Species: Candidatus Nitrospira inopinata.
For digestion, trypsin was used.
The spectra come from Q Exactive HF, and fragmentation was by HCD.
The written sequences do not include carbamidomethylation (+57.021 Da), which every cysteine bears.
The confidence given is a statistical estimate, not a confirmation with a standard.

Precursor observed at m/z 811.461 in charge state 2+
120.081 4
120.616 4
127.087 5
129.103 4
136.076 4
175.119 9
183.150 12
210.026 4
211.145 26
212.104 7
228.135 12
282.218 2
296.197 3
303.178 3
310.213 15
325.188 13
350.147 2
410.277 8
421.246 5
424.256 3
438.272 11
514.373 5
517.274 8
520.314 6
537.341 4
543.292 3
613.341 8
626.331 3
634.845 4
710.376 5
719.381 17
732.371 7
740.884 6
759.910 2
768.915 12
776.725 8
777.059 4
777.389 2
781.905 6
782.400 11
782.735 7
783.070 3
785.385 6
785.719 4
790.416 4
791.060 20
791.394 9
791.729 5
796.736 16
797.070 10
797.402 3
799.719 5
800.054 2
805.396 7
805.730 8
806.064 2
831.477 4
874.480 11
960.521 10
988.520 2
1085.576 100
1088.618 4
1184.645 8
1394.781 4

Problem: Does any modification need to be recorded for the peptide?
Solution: None to report.

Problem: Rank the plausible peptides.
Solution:
1. LNPLVPNPFLPASSR (99%)

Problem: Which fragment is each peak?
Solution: 1085.576 (y(10)+), 310.213 (internal-PLV), 325.188 (b(3)+), 228.135 (b(2)+), 874.480 (y(8)+), 438.272 (b(4)+), 175.119 (y(1)+), 1184.645 (y(11)+), 410.277 (a(4)+), 517.274 (y(5)+), 520.314 (b(5)-NH3+), 421.246 (b(4)-NH3+), 1088.618 (b(10)-NH3+), 537.341 (b(5)+), 120.081 (immonium F), 1394.781 (y(13)+), 424.256 (internal-NPLV), 543.292 (y(10)++), 988.520 (y(9)+)

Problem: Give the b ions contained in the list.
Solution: b2, b3, b4 and b5.

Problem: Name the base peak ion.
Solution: m/z: 1085.576 | Ion: y(10)+ | Description: the last 10 residues (PNPFLPASSR), charge 1+

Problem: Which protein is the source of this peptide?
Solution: Putative TonB-dependent receptor (NITINOP_1937, A0A0S4KUC9), residues 455 to 469.

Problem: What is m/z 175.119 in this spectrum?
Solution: The peak at m/z 175.119 is the ion y(1)+, which here means the last residue (R), charge 1+.